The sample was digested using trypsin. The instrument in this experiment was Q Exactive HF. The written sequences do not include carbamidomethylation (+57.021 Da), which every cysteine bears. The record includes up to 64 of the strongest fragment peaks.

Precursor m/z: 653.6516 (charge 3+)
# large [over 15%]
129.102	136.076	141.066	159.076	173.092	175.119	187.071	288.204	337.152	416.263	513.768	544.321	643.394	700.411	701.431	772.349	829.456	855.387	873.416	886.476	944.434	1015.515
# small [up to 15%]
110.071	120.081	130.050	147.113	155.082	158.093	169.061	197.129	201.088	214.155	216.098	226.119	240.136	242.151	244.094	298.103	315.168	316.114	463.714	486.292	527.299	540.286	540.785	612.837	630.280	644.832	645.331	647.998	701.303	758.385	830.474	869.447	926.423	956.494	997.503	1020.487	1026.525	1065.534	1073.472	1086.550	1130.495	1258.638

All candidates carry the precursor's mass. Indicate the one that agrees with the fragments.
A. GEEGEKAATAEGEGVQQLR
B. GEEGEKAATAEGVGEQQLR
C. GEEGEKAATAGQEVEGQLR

(A)
Per candidate, the matched b and y ions number 19 for A, 17 for B and 12 for C.

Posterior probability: 99%
Explained peaks:
- 175.119: y1
- 288.204: y2
- 416.263: y3
- 544.321: y4
- 643.394: y5
- 700.411: y6
- 829.456: y7
- 886.476: y8
- 1015.515: y9
- 1086.550: y10
- 1258.638: y12
- 187.071: b2
- 316.114: b3
- 630.280: b6
- 701.303: b7
- 772.349: b8
- 944.434: b10
- 1073.472: b11
- 1130.495: b12
- 158.093: y1-NH3
- 527.299: y4-NH3
- 869.447: y8-NH3
- 997.503: y9-H2O
- 169.061: b2-H2O
- 298.103: b3-H2O
- 855.387: b9-H2O
- 926.423: b10-H2O
- 463.714: b10-H2O++
- 159.076: a2
- 155.082: int AT-H2O
- 173.092: int AT
- 201.088: int AE
- 214.155: int QL-CO
- 242.151: int QL
- 244.094: int GEG
- 315.168: int GEK